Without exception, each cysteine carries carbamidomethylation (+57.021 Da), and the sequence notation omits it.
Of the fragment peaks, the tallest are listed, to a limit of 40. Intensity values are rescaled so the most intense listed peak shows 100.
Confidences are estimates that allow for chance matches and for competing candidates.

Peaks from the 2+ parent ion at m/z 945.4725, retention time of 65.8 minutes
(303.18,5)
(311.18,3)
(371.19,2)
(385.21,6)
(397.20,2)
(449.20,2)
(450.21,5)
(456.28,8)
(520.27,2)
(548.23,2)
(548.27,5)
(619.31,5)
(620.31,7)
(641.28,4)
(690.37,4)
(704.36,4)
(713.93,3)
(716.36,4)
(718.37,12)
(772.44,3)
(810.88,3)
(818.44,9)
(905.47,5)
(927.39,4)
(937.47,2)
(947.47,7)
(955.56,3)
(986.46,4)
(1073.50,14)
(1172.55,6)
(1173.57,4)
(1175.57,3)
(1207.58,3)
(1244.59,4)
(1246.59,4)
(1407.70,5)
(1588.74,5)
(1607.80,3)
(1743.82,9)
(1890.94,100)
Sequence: LGVDVYAVSTDTHFTHK
Match confidence: probable
Modified residues: none
Chemical formula: C85H128N22O27
Backbone bonds with an ion: 6 of 16
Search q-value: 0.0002
Protein: Alkyl hydroperoxide reductase C (ahpC, P0AE10)
Annotated peaks: 986.46 y8; 1073.50 y9; 1172.55 y10; 810.88 y14++; 385.21 b4; 718.37 b7; 1743.82 b16; 1588.74 b15-H2O; 690.37 a7; 371.19 internal GVDV

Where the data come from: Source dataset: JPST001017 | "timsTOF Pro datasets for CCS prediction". The biological material was derived from Escherichia coli. Sample details: run type: fraction series; extract: tryptic digest, SCX StageTip fractionation; fraction: SCX fraction 2. The protease used was trypsin. Instrument | timsTOF Pro.